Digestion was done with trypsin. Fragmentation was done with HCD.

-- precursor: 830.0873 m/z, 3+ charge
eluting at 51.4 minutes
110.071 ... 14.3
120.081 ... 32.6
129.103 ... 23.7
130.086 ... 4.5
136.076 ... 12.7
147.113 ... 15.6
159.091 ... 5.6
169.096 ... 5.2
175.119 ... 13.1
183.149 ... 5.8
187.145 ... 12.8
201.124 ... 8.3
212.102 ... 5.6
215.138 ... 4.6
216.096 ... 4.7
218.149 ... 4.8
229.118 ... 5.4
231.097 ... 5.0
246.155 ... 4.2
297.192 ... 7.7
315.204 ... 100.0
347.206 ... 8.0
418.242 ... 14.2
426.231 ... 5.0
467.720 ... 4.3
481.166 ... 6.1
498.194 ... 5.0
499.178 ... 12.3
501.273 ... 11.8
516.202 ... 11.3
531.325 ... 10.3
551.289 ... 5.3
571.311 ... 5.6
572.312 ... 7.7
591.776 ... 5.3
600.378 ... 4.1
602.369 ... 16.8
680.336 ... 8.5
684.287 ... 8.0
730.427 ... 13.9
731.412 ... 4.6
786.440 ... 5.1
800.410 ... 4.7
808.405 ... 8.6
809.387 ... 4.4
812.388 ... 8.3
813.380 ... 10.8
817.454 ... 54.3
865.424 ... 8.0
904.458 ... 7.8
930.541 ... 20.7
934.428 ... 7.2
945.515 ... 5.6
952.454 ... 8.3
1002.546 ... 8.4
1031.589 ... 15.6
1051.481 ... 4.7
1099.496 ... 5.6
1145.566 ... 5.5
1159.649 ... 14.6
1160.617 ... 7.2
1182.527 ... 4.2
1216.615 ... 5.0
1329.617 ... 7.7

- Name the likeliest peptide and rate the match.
  VSGHGLEGAGSFTEQTISQALATAR
Match confidence: 0.99

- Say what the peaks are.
  175.119 y1 +R
246.155 y2 +A
347.206 y3 +T
418.242 y4 +A
531.325 y5 +L
602.369 y6 +A
730.427 y7 +Q
817.454 y8 +S
930.541 y9 +I
1031.589 y10 +T
1159.649 y11 +Q
551.289 b6
680.336 b7 +E
808.405 b9 +GA
865.424 b10 +G
952.454 b11 +S
1099.496 b12 +F
1329.617 b14 +TE
800.410 y8-NH3
571.311 y11-H2O++
169.096 b2-H2O
934.428 b11-H2O
467.720 b11-H2O++
591.776 b13-H2O++
187.145 TI-CO internal
201.124 IS internal
215.138 TI internal
231.097 TE internal
110.071 Imm-H
120.081 Imm-F

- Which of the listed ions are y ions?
  y1, y2, y3, y4, y5, y6, y7, y8, y9, y10 and y11.

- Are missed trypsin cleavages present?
  It has none.

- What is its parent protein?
  Coatomer subunit zeta (CFC21_048698, A0A9R1G1Q2), residues 144 to 168; the same sequence is also encoded elsewhere (other genes: 3).

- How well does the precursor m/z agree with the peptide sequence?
  Error +1.9 ppm vs. calculated m/z 830.0857.